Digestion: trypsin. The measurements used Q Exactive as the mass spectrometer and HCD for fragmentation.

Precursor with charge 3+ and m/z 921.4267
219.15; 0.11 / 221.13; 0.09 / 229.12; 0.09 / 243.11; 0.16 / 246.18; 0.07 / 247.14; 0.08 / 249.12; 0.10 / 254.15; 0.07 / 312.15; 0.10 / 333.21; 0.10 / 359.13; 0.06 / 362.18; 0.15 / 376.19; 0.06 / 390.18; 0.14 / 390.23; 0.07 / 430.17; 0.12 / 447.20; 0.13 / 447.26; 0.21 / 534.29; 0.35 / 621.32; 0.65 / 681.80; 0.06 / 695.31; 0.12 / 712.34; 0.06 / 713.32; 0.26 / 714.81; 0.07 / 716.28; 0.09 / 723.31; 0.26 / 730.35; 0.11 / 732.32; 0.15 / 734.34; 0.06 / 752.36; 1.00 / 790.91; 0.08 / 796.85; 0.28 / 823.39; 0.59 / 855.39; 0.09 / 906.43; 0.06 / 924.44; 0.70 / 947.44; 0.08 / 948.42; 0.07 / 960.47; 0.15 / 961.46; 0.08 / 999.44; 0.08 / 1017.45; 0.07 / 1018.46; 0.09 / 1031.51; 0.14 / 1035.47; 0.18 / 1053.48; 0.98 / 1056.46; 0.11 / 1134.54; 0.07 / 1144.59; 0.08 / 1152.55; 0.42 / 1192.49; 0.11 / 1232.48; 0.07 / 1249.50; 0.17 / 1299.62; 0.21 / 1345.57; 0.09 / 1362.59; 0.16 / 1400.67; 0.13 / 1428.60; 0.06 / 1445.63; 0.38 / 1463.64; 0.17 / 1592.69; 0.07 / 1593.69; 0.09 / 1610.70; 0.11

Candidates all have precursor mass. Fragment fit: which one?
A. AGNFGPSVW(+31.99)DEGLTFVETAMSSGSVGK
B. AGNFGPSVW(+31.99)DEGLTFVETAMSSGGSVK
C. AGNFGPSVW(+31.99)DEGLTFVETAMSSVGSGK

B, which is AGNFGPSVW(+31.99)DEGLTFVETAMSSGGSVK. In terms of matched b and y ions, the counts are 21 for A, 23 for B and 20 for C.

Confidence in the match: probable, 90%
Labelled peaks: 219.15 = int. FV-CO, 221.13 = int. TF-CO, 229.12 = int. VE, 243.11 = b3, 246.18 = y2, 247.14 = int. FV, 249.12 = int. TF, 333.21 = y3, 362.18 = a4, 376.19 = int. FVE, 390.18 = b4, 390.23 = y4, 430.17 = b5-NH3, 447.20 = b5, 447.26 = y5, 534.29 = y6, 621.32 = y7, 712.34 = b8-H2O, 713.32 = b8-NH3, 730.35 = b8, 734.34 = y8-H2O, 752.36 = y8, 823.39 = y9, 906.43 = y10-H2O, 924.44 = y10, 948.42 = b9, 1035.47 = y11-H2O, 1053.48 = y11, 1134.54 = y12-H2O, 1152.55 = y12, 1192.49 = b11, 1232.48 = b12-NH3, 1249.50 = b12, 1299.62 = y13, 1345.57 = b13-NH3, 1362.59 = b13, 1400.67 = y14, 1445.63 = b14-H2O, 1463.64 = b14, 1592.69 = b15-H2O, 1593.69 = b15-NH3, 1610.70 = b15